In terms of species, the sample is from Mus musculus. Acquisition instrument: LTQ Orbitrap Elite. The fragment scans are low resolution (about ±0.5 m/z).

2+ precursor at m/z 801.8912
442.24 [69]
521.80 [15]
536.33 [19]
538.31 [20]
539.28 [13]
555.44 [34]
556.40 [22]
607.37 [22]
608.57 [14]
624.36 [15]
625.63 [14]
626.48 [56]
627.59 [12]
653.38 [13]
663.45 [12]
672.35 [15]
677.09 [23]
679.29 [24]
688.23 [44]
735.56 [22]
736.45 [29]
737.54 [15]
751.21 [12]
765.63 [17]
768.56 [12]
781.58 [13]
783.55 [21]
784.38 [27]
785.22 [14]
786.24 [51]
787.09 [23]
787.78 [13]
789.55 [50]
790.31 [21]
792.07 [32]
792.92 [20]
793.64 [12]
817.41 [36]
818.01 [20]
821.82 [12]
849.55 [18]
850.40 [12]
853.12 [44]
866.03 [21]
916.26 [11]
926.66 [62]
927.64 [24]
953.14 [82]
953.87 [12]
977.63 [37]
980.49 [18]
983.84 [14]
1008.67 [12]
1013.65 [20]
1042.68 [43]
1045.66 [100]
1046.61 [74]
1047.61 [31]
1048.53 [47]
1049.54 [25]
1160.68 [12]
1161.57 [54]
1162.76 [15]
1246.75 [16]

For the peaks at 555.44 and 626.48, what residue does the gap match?
The peaks are 71.04 apart, matching alanine (A) with residue mass 71.04.

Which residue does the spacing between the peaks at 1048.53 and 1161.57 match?
The peaks are 113.04 apart, matching leucine or isoleucine (L/I) with residue mass 113.08.

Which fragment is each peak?
mz,ion
442.24,y4
555.44,y5 +L
626.48,y6 +A
789.55,y7 +Y
926.66,y8 +H
1013.65,y9 +S
653.38,y11^2 +YE
1048.53,b8
1161.57,b9 +L
627.59,y6 M+1
927.64,y8 M+1
1049.54,b8 M+1
1162.76,b9 M+1

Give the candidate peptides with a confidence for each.
1) [-17.0265]-QWYESHYALPLGR (0.99)

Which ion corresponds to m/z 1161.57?
m/z 1161.57, ion b9, the first 9 residues (QWYESHYAL), charge 1+.

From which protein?
Small ribosomal subunit protein eS8 (Rps8, P62242), residues 111 to 123.